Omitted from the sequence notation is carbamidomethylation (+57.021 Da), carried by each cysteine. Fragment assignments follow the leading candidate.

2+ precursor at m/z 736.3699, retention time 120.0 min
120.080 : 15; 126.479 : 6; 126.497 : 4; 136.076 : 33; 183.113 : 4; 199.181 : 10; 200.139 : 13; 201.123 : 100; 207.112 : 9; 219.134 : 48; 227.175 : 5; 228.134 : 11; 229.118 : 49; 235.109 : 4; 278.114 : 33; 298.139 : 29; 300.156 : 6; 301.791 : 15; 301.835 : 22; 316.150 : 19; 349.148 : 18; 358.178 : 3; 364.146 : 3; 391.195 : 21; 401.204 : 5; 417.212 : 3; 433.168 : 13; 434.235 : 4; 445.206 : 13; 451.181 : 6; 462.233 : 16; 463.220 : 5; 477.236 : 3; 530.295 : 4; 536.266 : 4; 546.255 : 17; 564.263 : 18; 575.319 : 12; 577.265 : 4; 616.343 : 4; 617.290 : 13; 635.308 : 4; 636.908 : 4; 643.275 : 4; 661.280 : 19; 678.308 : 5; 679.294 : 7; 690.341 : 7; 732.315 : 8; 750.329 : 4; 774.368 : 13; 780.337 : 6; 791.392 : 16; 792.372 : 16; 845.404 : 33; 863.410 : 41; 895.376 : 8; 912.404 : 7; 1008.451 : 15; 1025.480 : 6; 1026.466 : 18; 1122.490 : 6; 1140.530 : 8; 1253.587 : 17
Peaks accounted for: 219.134 (y2), 229.118 (b2), 316.150 (b3), 463.220 (b4), 564.263 (b5), 679.294 (b6), 792.372 (b7), 863.410 (b8), 1026.466 (b9), 1140.530 (b10), 1253.587 (b11), 298.139 (b3-H2O), 445.206 (b4-H2O), 546.255 (b5-H2O), 661.280 (b6-H2O), 774.368 (b7-H2O), 845.404 (b8-H2O), 1008.451 (b9-H2O), 1122.490 (b10-H2O), 201.123 (a2), 199.181 (int. II-CO), 200.139 (int. NI-CO), 207.112 (int. SF-CO), 227.175 (int. II), 228.134 (int. NI), 235.109 (int. SF), 278.114 (int. YN), 300.156 (int. DLA), 349.148 (int. AYN), 364.146 (int. FTD), 391.195 (int. YNI), 401.204 (int. TDLA), 451.181 (int. SFTD), 462.233 (int. LAYN), 477.236 (int. FTDL), 120.080 (immonium F), 136.076 (immonium Y)
ID: DLSFTDLAYNIIS
P(correct): 0.99
Modifications: none; Molecular formula: C67H102N14O23; Calculated mass: 1470.7242 Da; Intensity explained: 79%; Taxon: Sordaria macrospora; Precursor neutral mass: 1470.725 Da; Residues whose order the peaks leave open: D1-L2, I12-S13

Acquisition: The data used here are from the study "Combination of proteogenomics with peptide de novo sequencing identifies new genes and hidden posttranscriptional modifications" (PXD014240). The sample comes from Sordaria macrospora. Sample conditions: strain: R19027 (wild type); genotype: wild type; genome: PRJNA391581; material: mycelium; time: 7 days; medium: BMM liquid medium; method: trypsin digestion, pH 8. The digesting enzyme was trypsin.